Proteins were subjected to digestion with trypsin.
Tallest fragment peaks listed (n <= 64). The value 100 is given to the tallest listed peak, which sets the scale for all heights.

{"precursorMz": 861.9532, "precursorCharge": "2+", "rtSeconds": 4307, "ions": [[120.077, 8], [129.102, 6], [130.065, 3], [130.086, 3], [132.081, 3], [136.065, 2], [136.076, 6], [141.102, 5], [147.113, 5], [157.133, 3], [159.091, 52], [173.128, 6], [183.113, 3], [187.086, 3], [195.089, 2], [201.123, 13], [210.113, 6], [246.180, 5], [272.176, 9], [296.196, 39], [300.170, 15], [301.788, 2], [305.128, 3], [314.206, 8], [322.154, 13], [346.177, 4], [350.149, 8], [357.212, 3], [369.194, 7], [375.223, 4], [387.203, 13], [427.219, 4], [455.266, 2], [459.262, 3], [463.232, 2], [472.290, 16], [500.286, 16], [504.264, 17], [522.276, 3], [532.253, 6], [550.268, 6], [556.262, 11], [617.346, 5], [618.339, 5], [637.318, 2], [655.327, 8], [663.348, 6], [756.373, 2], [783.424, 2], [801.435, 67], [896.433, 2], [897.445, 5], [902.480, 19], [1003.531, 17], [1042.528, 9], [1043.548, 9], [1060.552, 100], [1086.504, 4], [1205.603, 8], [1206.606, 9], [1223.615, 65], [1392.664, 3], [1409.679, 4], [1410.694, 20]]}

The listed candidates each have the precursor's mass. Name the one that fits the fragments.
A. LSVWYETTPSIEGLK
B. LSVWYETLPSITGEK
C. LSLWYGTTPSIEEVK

C. Tally of matched b and y ions: 2 for A, 2 for B and 15 for C.

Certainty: high
Annotation:
147.113: y(1)
246.180: y(2)
375.223: y(3)
504.264: y(4)
617.346: y(5)
801.435: y(7)
902.480: y(8)
1003.531: y(9)
1060.552: y(10)
1223.615: y(11)
1409.679: y(12)
201.123: b(2)
314.206: b(3)
500.286: b(4)
663.348: b(5)
129.102: y(1)-H2O
130.086: y(1)-NH3
357.212: y(3)-H2O
783.424: y(7)-H2O
1042.528: y(10)-H2O
1205.603: y(11)-H2O
1392.664: y(12)-NH3
183.113: b(2)-H2O
296.196: b(3)-H2O
173.128: a(2)
472.290: a(4)
272.176: LW-CO internal
300.170: LW internal
322.154: WY-CO internal
350.149: WY internal
369.194: SLW-H2O internal
387.203: SLW internal
427.219: PSIE internal
463.232: LWY internal
550.268: SLWY internal
556.262: PSIEE internal
655.327: PSIEEV internal
136.076: imm Y
159.091: imm W
1206.606: y(11)-H2O M+1